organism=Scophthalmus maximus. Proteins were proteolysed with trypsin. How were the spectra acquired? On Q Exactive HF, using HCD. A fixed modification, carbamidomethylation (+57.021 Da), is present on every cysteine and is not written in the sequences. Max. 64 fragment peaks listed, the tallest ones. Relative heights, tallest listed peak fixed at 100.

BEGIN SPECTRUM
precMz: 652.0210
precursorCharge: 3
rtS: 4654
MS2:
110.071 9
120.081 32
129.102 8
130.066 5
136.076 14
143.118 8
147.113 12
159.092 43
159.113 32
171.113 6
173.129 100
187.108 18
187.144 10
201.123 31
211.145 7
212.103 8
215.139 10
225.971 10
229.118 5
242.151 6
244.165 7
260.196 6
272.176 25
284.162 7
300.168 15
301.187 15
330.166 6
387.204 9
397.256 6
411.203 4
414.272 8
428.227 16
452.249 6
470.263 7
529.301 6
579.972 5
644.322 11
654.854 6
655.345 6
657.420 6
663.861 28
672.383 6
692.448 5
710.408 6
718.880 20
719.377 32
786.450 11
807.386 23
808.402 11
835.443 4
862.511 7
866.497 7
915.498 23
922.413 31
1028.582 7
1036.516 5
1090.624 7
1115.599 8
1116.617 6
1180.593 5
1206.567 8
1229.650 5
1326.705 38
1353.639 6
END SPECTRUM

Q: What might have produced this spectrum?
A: TVWLQPNSLEEFLHLK (0.99)

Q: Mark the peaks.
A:
y1: 147.113
y2: 260.196
y3: 397.256
y5: 657.420
y6: 786.450
y7: 915.498
y8: 1028.582
y9: 1115.599
y10: 1229.650
y11: 1326.705
y11^2: 663.861
b2: 201.123
b3: 387.204
y1-H2O: 129.102
y11-H2O^2: 654.854
y11-NH3^2: 655.345
y12-H2O^2: 718.880
y12-NH3^2: 719.377
a2: 173.129
internal-PN: 212.103
internal-LQ: 242.151
internal-SLE: 330.166
internal-WLQ: 428.227
Imm-H: 110.071
Imm-F: 120.081
Imm-W: 159.092
Further peaks fit a co-eluting peptide: SVITSIFGNLDYDDIGPK, 3+, precursor 652.00. Ions: b2 187.108, y2 244.165, y3 301.187, y4 414.272, y5 529.301, y6 644.322, y7 807.386, y8 922.413, y11 1206.567, y12 1353.639